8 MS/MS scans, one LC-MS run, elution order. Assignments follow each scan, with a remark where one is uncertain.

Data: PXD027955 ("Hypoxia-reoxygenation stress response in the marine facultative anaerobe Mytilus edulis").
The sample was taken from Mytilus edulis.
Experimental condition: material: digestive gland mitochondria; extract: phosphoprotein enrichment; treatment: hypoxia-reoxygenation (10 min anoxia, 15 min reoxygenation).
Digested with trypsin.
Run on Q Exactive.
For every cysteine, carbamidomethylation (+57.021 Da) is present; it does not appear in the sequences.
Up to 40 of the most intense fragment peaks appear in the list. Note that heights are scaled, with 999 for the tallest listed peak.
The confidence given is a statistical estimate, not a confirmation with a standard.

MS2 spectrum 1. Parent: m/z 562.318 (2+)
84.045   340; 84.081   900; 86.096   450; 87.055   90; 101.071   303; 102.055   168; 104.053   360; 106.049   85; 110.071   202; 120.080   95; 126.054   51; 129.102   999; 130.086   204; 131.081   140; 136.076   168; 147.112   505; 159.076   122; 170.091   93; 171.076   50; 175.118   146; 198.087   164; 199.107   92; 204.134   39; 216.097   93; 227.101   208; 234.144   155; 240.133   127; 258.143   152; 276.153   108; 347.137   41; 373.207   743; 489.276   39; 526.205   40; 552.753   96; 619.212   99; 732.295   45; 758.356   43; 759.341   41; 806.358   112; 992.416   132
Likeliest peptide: no reliable match

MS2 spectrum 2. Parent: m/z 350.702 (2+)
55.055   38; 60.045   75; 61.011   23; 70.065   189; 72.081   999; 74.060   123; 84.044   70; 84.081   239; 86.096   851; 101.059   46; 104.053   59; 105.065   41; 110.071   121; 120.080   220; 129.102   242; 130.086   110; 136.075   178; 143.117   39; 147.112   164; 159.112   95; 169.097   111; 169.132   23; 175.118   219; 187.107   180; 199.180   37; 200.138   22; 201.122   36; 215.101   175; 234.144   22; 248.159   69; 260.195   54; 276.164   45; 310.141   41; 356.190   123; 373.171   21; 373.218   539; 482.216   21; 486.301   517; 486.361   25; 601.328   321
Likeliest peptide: no reliable match

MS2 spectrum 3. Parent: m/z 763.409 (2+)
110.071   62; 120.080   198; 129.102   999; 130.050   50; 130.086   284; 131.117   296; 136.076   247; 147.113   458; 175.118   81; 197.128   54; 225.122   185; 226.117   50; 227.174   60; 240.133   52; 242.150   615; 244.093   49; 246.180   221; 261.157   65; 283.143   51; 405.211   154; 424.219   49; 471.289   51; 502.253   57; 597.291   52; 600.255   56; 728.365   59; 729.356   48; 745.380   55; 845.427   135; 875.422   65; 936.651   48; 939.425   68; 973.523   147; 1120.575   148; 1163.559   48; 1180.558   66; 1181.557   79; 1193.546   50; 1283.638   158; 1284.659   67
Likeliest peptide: none found

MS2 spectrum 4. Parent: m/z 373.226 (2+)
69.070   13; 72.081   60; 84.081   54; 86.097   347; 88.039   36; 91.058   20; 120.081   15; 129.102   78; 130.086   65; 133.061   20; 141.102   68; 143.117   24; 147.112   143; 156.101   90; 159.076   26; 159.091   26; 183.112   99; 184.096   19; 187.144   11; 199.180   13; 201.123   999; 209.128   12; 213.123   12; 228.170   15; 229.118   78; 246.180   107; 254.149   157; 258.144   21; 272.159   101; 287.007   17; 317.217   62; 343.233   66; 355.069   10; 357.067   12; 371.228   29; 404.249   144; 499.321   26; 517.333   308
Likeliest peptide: IDIGSIK, probability 45%
Fragment ions: imm. K-17 (84.08) | imm. L/I (86.10) | imm. D (88.04) | y1-18 (129.10) | y1-17 (130.09) | y1 (147.11) | a2 (201.12) | b2 (229.12) | internal IGS (258.14) | internal IGSI (371.23) | y4 (404.25) | y5-18 (499.32) | y5 (517.33)

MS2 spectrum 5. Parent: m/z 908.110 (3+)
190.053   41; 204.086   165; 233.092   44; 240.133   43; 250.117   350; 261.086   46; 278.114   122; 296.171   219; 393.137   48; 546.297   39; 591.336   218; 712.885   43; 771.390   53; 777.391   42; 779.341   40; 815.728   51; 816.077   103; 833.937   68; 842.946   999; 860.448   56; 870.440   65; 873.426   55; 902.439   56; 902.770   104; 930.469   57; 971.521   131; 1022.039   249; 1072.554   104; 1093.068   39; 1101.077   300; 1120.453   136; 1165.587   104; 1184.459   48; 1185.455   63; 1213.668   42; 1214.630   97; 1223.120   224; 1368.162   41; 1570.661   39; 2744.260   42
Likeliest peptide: unknown

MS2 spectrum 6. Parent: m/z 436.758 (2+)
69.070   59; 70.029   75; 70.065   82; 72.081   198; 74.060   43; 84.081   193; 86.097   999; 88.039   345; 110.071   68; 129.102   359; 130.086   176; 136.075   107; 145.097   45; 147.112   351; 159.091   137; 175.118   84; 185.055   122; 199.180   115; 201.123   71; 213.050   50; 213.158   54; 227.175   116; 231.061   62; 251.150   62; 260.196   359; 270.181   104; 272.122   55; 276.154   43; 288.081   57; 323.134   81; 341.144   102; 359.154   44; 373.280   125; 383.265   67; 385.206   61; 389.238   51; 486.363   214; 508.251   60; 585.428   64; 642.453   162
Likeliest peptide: SIPSDLIK, probability 35% / SIPSDILK, probability 35%
Fragment ions (best match): imm. P (70.07) | imm. K-17 (84.08) | imm. L/I (86.10) | imm. D (88.04) | y1-18 (129.10) | y1-17 (130.09) | y1 (147.11) | internal LI-28 (199.18) | b2 (201.12) | internal LI (227.18) | y2 (260.20) | a3 (270.18) | y3 (373.28) | b4 (385.21)

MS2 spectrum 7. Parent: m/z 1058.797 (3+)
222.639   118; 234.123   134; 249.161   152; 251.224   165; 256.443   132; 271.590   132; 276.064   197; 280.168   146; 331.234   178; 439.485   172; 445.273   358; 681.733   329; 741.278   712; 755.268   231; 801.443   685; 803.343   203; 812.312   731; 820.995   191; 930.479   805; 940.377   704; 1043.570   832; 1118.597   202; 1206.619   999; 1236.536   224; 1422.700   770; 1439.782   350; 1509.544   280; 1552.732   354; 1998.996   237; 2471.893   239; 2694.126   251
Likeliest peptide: no reliable match

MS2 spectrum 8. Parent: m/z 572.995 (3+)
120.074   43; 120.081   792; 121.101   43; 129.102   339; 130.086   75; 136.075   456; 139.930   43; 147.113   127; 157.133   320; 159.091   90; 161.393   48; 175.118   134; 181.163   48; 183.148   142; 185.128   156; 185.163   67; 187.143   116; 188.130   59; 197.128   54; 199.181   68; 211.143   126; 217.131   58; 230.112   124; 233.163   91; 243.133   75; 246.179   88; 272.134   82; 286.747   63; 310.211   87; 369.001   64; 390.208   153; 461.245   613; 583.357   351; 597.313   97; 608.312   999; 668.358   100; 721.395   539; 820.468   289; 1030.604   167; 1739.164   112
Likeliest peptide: unknown